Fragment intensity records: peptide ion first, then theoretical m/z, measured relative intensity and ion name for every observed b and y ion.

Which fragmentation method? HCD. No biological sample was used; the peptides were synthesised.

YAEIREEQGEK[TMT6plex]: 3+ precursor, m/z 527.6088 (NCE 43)
235.108	440	b2
253.163	150	y2^2
364.150	100	b3
376.276	859	y1
505.318	210	y2
552.796	240	y7^2
562.340	709	y3
609.338	779	y8^2
673.859	999	y9^2
690.398	210	y4
709.378	999	y10^2
819.441	80	y5
891.421	70	b7
948.484	160	y6

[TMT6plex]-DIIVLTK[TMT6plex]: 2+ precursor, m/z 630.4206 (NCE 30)
345.197	839	b1
376.276	549	y1
458.281	979	b2
477.323	759	y2
571.365	829	b3
590.407	809	y3
670.434	729	b4
689.476	999	y4
783.518	490	b5
802.560	619	y5
884.565	160	b6
915.644	370	y6

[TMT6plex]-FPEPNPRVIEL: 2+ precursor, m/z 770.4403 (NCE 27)
374.229	10	y3
377.239	999	b1
534.295	80	b7^2
582.325	50	y10^2
583.830	30	b8^2
603.334	330	b3
640.372	70	b9^2
704.893	340	b10^2
726.451	60	y6
814.430	100	b5
937.547	260	y8
1066.589	10	y9
1163.642	629	y10

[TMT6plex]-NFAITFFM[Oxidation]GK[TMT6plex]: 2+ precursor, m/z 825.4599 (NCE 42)
344.213	919	b1
376.276	190	y1
433.297	420	y2
491.282	749	b2
562.319	999	b3
580.333	20	y3
675.403	360	b4
727.401	10	y4
776.450	240	b5
923.519	80	b6
1070.587	40	b7

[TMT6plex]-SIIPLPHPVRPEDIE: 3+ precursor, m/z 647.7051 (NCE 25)
148.060	57	y1
430.286	29	b2
477.748	57	y8^2
494.313	571	b7^2
543.370	257	b3
546.278	29	y9^2
594.804	428	y10^2
670.424	57	b10^2
699.872	29	y12^2
753.507	856	b5
840.985	57	b13^2
897.527	86	b14^2
954.489	999	y8
987.619	29	b7
1091.548	114	y9
1188.601	114	y10

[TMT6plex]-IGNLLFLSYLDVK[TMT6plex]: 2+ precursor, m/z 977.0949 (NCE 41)
343.254	360	b1
376.276	649	y1
400.276	270	b2
475.344	939	y2
514.319	999	b3
590.371	250	y3
627.403	839	b4
703.455	150	y4
740.487	739	b5
866.518	80	y5
887.555	480	b6
953.551	200	y6
1000.639	210	b7
1066.635	100	y7
1087.671	150	b8
1213.703	70	y8
1250.735	20	b9
1326.787	50	y9
1363.819	30	b10
1478.846	70	b11
1610.936	20	y12

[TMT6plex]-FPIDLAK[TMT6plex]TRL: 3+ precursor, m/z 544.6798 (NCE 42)
132.102	20	y1
288.203	40	y2
377.239	999	b1
389.251	40	y3
409.276	659	y5^2
465.819	490	y6^2
474.291	60	b2
523.332	40	y7^2
579.874	20	y8^2
587.375	80	b3
622.394	50	b7^2
628.400	310	y9^2
672.918	40	b8^2
702.402	490	b4
746.509	20	y4
815.486	30	b5
817.546	40	y5
886.524	10	b6
930.630	30	y6
1045.657	50	y7
1158.741	20	y8
1255.794	30	y9

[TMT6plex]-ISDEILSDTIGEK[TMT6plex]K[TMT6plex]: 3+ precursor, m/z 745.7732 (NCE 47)
343.254	490	b1
367.270	60	y2^2
376.276	450	y1
430.286	160	b2
431.792	10	y3^2
460.302	60	y4^2
516.845	30	y5^2
545.313	999	b3
567.368	60	y6^2
668.398	10	y8^2
674.356	919	b4
733.534	90	y2
787.440	280	b5
862.576	20	y3
900.524	70	b6
919.598	110	y4
987.556	30	b7
1032.682	20	y5
1102.583	70	b8
1133.729	20	y6
1203.631	20	b9
1248.756	10	y7
1335.788	10	y8

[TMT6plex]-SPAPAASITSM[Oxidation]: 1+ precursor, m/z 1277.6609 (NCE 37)
166.053	60	y1
253.085	50	y2
317.202	729	b1
414.255	70	b2
485.292	999	b3
582.345	60	b4
653.382	549	b5
724.419	569	b6
811.451	709	b7
924.535	210	b8
1025.583	140	b9
1112.615	50	b10

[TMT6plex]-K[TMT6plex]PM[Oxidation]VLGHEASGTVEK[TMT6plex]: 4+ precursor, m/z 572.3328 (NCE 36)
294.218	140	b1^2
376.276	529	y1
413.255	410	b7^3
416.262	20	b3^2
456.269	709	b8^3
465.796	90	b4^2
479.948	350	b9^3
505.318	999	y2
508.958	130	b10^3
527.966	130	b11^3
550.849	769	b6^2
604.387	440	y3
619.378	490	b7^2
683.899	180	b8^2
705.434	190	y4
719.418	110	b9^2
762.456	250	y5
849.488	360	y6
920.525	120	y7

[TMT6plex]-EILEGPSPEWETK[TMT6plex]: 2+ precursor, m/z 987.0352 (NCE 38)
359.213	999	b1
376.276	300	y1
472.297	739	b2
477.323	440	y2
509.774	30	y6^2
585.381	490	b3
606.366	220	y3
714.424	490	b4
771.445	220	b5
792.445	230	y4
868.498	20	b6
921.488	20	y5
955.530	110	b7
1018.541	240	y6
1105.573	40	y7
1181.625	50	b9
1202.625	80	y8
1259.647	140	y9
1367.704	10	b10
1388.690	40	y10
1496.747	10	b11
1501.774	20	y11

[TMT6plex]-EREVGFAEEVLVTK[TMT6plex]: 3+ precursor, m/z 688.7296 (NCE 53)
258.161	250	b2^2
322.682	240	b3^2
359.213	340	b1
372.216	50	b4^2
376.276	829	y1
400.727	320	b5^2
474.261	340	b6^2
477.323	999	y2
509.780	290	b7^2
515.314	160	b2
574.301	420	b8^2
576.392	340	y3
638.822	110	b9^2
644.357	90	b3
689.476	110	y4
743.425	50	b4
788.544	20	y5
800.446	150	b5
947.515	120	b6
1018.552	70	b7
1147.594	110	b8
1276.637	60	b9

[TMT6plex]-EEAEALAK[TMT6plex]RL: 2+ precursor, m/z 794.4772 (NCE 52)
288.203	110	y2
359.213	829	b1
488.255	819	b2
559.292	470	b3
645.461	40	y3
688.335	999	b4
716.498	60	y4
759.372	609	b5
872.456	170	b6
900.619	80	y6
943.493	80	b7